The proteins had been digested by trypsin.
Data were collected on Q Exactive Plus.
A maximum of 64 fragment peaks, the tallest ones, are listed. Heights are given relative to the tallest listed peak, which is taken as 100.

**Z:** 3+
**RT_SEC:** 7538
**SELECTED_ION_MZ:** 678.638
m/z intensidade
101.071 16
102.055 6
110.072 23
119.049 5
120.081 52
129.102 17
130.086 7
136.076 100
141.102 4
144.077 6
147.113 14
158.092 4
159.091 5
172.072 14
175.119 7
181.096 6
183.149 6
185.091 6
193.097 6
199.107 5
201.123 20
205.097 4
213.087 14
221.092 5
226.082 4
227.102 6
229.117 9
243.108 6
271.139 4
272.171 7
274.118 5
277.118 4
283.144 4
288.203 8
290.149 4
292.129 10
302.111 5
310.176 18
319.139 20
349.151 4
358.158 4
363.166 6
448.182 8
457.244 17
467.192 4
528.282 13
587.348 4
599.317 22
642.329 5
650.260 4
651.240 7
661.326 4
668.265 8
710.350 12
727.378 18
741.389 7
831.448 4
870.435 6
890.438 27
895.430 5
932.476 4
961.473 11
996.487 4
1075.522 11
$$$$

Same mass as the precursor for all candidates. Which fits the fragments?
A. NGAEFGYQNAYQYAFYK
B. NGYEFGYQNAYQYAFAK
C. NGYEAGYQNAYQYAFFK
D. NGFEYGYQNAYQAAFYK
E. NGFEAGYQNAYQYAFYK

It is D, NGFEYGYQNAYQAAFYK.

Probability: 0.99
Fragment ions:
101.071 immonium Q
102.055 immonium E
120.081 immonium F
129.102 y1-H2O
130.086 y1-NH3
136.076 immonium Y
144.077 a2
147.113 y1
172.072 b2
193.097 int(YG-CO)
205.097 int(GF)
221.092 int(YG)
243.108 int(QN)
271.139 int(QAA)
277.118 int(FE)
290.149 int(AAF)
292.129 int(YQ)
302.111 b3-NH3
310.176 y2
319.139 b3
349.151 int(GYQ)
363.166 int(AYQ)
448.182 b4
457.244 y3
528.282 y4
599.317 y5
650.260 b6-H2O
651.240 b6-NH3
668.265 b6
710.350 y6-NH3
727.378 y6
890.438 y7
961.473 y8
1075.522 y9